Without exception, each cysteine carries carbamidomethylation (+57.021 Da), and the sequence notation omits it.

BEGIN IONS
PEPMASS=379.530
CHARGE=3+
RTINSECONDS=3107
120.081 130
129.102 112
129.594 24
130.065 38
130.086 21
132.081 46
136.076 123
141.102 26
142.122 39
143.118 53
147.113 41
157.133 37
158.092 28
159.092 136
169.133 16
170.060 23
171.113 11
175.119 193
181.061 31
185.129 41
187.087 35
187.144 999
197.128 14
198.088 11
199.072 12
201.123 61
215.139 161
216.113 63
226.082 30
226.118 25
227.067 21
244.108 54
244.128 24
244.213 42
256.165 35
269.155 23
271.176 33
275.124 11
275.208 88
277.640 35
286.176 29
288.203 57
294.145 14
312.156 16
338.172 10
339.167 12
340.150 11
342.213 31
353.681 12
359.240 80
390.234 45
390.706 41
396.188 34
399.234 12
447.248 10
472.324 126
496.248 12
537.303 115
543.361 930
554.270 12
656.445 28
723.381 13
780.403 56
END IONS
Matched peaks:
ion	m/z
y1	147.113
y2	275.208
y3	390.234
y4	537.303
y4(2+)	269.155
y5	723.381
y6	780.403
y6(2+)	390.706
y7(2+)	447.248
y1-H2O	129.102
y1-NH3	130.086
y2-NH3(2+)	129.594
y5-NH3(2+)	353.681
y8-NH3(2+)	496.248
b2-H2O	226.082
b2-NH3	227.067
b3-H2O	339.167
b3-NH3	340.150
b4-H2O	396.188
imm. F	120.081
imm. W	159.092
Leading candidate: QDIGWFDKK 0.99
PTMs: none | Elemental formula: C53H77N13O15 | Calculated mass: 1135.5662 Da | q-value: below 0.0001 | Species: Entamoeba histolytica | Observed mass: 1135.568 Da | Residues the ladder does not order: Q1-D2
Probable co-eluting peptide: TIALAIR (2+), giving y1 175.119, b2 215.139, b3 286.176, y2 288.203, y3 359.240, y4 472.324, y5 543.361, y6 656.445

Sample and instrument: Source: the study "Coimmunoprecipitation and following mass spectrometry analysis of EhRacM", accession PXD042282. Sample: Entamoeba histolytica HM-1:IMSS. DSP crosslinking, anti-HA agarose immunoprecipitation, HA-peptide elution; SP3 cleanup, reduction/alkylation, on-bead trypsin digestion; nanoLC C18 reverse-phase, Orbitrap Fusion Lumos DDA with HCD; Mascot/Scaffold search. Conditions of this sample: strain: HM-1:IMSS; material: trophozoites; genotype: HA-EhRacM overexpression; treatment: DSP crosslinking; medium: BIS medium; extract: anti-HA co-immunoprecipitation eluate. The peptides come from proteins digested with trypsin. Data acquired on Orbitrap Fusion Lumos.